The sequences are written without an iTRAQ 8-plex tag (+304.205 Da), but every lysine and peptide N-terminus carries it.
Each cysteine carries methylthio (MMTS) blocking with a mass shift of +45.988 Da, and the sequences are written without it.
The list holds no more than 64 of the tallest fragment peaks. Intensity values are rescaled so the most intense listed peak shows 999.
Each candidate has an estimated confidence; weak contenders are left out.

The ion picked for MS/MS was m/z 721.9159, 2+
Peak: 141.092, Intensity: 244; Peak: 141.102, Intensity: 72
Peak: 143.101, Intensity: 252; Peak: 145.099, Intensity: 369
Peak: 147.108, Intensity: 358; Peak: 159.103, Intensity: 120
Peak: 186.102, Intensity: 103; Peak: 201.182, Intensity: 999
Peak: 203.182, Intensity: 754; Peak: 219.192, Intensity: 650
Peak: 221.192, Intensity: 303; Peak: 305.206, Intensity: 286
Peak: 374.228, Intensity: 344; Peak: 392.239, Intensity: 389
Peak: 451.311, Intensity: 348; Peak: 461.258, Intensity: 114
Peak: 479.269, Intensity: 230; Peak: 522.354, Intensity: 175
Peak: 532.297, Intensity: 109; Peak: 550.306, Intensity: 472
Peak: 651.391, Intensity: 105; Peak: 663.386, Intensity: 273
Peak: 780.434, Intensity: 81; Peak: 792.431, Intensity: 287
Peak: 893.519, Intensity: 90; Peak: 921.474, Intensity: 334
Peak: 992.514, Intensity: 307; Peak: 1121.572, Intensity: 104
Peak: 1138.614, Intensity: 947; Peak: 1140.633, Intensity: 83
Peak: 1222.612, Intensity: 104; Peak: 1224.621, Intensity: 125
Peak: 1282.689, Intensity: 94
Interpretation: SSALEEAK - near certain, 99%
Mods: only the fixed ones
Backbone bonds with an ion: 7 of 7
Termini: one end was not made by the enzyme
Residues the ladder does not order: none
Peaks accounted for: y1 (451.311); y2 (522.354); y3 (651.391); y4 (780.434); y5 (893.519); b1 (392.239); b2 (479.269); b3 (550.306); b4 (663.386); b5 (792.431); b6 (921.474); b7 (992.514); b2-H2O (461.258); b3-H2O (532.297)

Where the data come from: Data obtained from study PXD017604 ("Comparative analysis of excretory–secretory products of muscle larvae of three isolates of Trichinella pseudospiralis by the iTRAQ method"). The sample was sourced from Trichinella pseudospiralis. Experimental condition: material: excretory-secretory products of muscle larvae; time: muscle larva stage; isolates mixed: USA, Australia, Russia (2 channels each). Protein digestion was performed with trypsin. Spectra from Q Exactive.